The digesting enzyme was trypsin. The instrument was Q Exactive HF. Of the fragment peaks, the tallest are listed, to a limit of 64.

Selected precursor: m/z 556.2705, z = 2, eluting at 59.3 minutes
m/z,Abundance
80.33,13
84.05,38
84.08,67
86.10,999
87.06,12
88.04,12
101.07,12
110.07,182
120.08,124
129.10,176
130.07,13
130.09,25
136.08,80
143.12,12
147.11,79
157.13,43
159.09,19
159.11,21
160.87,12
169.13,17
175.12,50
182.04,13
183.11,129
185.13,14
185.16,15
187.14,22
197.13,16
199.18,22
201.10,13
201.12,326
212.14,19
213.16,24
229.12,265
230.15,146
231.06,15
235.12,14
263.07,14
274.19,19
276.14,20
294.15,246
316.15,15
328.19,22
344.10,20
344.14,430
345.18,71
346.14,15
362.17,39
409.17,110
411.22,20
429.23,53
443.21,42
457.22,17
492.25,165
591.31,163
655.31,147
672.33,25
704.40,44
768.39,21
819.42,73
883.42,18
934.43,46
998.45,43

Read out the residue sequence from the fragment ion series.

The precursor ion (m/z 556.2705, charge 2+) has a neutral mass of 1110.526 Da.

y series, read from the C-terminus, starting from water plus a proton (19.018):
y1 147.11: +128.09 = K
y2 294.15: +147.04 = M(+15.99)
y3 409.17: +115.02 = D
y5 655.31: +246.14 = a gap, perhaps F + V
y6 768.39: +113.08 = L/I
y7 883.42: +115.03 = D
y8 998.45: +115.03 = D
Remaining mass between the last y ion and MH+: 113.08 = L/I

b ions: N-terminus first, starting mass one proton (1.007):
b2 229.12: +228.11 = a gap, perhaps D + L/I, or E + V, or M + P
b3 344.14: +115.02 = D
b4 457.22: +113.08 = L/I

The steps fix LDDL[246.14]DM(ox)K, where a mass stands for residues that they leave open. L is written for L/I.

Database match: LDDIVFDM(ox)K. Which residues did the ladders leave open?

246.14 Da is VF, whose residues add up to 246.137.
Calculated mass 1110.527 Da; observed 1110.526 Da.

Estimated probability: 99%
Identified fragments:
immonium L/I: 86.10
b3: 344.14
a2: 201.12
b2: 229.12
y2: 294.15
y1-H2O: 129.10
y4-CH4SO: 492.25
y5-CH4SO: 591.31
y5: 655.31
y2-CH4SO: 230.15
immonium F: 120.08
y3: 409.17
y1: 147.11
y7-CH4SO: 819.42
immonium K-NH3: 84.08
a4: 429.23
y6-CH4SO: 704.40
y8: 998.45
internal-DDIV: 443.21
internal-VFD: 362.17
y1-NH3: 130.09
internal-IV: 213.16
internal-DIV: 328.19
y6: 768.39
y2-H2O: 276.14
y7: 883.42
b4: 457.22
internal-IV-CO: 185.16
internal-DD: 231.06
internal-DM(ox): 263.07
immonium D: 88.04